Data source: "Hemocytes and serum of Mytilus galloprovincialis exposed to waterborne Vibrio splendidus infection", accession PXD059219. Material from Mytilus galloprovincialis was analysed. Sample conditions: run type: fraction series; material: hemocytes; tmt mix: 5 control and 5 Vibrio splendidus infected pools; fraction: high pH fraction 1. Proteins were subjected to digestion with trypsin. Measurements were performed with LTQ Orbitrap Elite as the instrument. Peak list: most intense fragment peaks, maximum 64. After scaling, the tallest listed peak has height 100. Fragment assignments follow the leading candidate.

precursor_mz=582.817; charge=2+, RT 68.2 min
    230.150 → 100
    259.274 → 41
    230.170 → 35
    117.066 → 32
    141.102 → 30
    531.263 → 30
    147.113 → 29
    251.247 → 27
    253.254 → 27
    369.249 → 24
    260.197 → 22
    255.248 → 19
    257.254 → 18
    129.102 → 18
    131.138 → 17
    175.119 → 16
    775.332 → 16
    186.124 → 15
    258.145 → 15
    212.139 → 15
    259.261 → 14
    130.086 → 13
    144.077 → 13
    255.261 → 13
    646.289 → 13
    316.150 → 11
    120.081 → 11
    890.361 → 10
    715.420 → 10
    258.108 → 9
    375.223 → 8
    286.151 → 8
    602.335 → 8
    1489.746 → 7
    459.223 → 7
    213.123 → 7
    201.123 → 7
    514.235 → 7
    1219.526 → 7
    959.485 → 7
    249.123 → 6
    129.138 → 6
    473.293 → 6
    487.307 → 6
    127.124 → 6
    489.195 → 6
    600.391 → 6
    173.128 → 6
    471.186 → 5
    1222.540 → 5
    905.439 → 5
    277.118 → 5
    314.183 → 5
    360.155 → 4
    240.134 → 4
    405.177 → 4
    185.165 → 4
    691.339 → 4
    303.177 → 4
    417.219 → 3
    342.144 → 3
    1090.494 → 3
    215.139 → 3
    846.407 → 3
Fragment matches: 120.081 -> Imm-F, 129.102 -> y(1)-H2O+, 130.086 -> y(1)-NH3+, 147.113 -> y(1)+, 260.197 -> y(2)+, 314.183 -> b(2)+, 375.223 -> y(3)+, 417.219 -> y(7)-H2O++, 691.339 -> b(5)+, 905.439 -> b(7)+
Call: K[+57.0215]QEFTVDIK, unlikely, 30%
Measured neutral mass: 1163.619 Da